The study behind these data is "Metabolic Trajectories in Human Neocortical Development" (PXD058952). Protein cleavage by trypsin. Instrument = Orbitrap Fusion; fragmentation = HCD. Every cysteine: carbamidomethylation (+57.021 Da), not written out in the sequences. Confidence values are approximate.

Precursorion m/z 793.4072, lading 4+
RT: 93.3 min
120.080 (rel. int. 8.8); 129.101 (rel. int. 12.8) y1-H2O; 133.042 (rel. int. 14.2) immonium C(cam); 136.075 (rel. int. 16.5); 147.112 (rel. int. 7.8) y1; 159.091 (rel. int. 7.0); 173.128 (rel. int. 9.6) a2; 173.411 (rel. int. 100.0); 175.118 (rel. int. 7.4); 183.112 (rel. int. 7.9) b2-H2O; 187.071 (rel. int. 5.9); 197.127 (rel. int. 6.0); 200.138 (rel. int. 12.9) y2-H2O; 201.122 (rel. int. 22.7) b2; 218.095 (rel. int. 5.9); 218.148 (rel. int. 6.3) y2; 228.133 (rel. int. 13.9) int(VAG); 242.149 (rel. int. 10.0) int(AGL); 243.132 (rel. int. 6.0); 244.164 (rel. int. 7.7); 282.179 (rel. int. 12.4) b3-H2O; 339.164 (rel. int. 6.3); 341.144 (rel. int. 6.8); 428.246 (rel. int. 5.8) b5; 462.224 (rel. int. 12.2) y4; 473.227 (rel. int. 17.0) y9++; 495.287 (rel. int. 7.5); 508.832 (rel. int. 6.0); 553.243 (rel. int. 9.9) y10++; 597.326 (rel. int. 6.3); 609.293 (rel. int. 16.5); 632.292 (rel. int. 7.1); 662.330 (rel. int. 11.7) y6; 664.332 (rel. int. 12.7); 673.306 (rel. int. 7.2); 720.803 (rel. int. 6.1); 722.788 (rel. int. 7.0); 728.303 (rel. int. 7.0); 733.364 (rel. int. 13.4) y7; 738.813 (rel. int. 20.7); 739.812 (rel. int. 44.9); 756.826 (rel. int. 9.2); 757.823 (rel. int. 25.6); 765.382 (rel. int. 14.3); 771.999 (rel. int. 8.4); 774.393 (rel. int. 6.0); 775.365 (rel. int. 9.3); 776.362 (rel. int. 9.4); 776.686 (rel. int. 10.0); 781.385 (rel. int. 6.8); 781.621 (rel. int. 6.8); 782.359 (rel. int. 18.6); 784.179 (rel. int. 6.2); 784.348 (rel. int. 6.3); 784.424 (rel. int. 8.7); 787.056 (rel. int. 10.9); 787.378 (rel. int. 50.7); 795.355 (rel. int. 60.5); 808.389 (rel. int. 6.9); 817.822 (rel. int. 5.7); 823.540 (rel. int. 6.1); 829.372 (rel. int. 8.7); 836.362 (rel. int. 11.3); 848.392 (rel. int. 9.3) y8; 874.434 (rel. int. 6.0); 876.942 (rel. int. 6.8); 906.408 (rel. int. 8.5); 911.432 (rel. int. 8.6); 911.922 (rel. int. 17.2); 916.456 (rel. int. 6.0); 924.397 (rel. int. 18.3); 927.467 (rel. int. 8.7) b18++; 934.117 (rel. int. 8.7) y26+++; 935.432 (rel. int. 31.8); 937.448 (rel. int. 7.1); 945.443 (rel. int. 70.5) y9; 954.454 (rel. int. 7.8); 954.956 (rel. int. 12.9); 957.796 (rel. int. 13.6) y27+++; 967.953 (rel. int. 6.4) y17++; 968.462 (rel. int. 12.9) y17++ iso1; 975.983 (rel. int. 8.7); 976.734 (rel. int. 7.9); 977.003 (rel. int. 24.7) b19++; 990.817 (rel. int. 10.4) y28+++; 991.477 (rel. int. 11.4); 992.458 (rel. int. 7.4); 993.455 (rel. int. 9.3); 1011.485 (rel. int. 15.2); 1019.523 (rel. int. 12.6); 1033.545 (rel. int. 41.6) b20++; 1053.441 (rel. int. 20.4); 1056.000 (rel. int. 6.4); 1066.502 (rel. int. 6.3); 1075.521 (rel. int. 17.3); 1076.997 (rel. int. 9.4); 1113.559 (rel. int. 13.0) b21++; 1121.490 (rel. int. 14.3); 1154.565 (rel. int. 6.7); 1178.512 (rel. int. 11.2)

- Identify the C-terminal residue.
  It is lysine (K).

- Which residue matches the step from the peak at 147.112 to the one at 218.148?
  Observed difference: 71.036. Matching residue: alanine (A). Residue mass: 71.037.

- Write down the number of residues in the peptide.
  30 residues long.

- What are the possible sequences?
  VTVAGLAGKDPVQCSRDVVICPDASLEDAK, high, 99%

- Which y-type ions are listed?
  y1, y2, y4, y6, y7, y8, y9, y10, y17, y26, y27 and y28.